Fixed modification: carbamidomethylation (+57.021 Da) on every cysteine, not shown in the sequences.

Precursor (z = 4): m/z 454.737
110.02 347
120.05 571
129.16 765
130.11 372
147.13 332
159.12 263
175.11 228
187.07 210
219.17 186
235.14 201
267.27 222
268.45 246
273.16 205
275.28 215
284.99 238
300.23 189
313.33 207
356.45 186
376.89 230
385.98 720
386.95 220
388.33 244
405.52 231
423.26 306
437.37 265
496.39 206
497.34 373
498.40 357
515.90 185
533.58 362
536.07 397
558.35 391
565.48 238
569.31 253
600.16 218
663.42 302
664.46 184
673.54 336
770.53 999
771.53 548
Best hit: SM[+15.9949]KPASAGGGGEPDGLLKK, confident
Modified residues: oxidation on M2
Chemical formula: C76H130N22O27S
Calculated monoisotopic mass: 1814.9196 Da
Explained intensity: 40%
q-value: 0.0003
Taxon: Toxoplasma gondii
Precursor neutral mass: 1814.919 Da
Annotation: 147.13 y1, 275.28 y2, 388.33 y3, 558.35 y5, 673.54 y6, 770.53 y7, 385.98 y7^2+, 536.07 y11^2+, 600.16 y13^2+, 235.14 b2, 129.16 y1-H2O, 376.89 y12^3+ or y7-H2O^2+

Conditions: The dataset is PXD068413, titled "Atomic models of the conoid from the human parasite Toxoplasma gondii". Material from Toxoplasma gondii was analysed. Proteins were cut into peptides with trypsin. Recorded on Orbitrap Eclipse. The fragment scans are low resolution (about ±0.5 m/z).